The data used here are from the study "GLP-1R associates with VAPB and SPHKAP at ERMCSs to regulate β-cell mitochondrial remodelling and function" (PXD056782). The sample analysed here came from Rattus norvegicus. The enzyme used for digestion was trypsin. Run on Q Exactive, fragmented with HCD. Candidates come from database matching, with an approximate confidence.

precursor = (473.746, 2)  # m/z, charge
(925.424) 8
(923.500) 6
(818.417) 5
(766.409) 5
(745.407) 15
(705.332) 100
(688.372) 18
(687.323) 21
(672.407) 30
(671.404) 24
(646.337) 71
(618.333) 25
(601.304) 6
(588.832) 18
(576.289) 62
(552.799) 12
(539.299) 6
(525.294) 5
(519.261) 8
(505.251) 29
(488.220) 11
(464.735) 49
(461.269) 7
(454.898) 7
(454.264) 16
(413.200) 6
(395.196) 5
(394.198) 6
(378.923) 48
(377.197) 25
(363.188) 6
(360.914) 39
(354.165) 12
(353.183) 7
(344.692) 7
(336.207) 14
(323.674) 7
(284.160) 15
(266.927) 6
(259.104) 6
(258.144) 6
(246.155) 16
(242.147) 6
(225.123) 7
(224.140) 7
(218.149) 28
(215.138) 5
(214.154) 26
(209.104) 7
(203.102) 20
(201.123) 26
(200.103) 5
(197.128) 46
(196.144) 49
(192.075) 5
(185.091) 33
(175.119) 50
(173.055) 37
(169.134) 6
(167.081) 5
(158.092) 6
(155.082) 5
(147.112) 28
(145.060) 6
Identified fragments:
y1 +R 175.12
y2 +A 246.16
y3 +M 377.20
y4 +Q 505.25
y5 +A 576.29
y6 +E 705.33
y7 +I 818.42
b2 +QI 242.15
y1-NH3 158.09
y4-NH3 488.22
y6-H2O 687.32
b2-H2O 224.14
b2-NH3 225.12
b3-H2O 353.18
b3-NH3 354.17
a2 214.15
p-H2O^2 464.74
Possible sequences: {"QIEAQMAR": "probable, 90%"}
PTMs: none; Formula: C38H67N13O13S; Matched intensity: 36%; Cleavages seen: 7 of 7; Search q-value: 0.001; Measured neutral mass: 945.477 Da; Order not fixed by the main ion series: none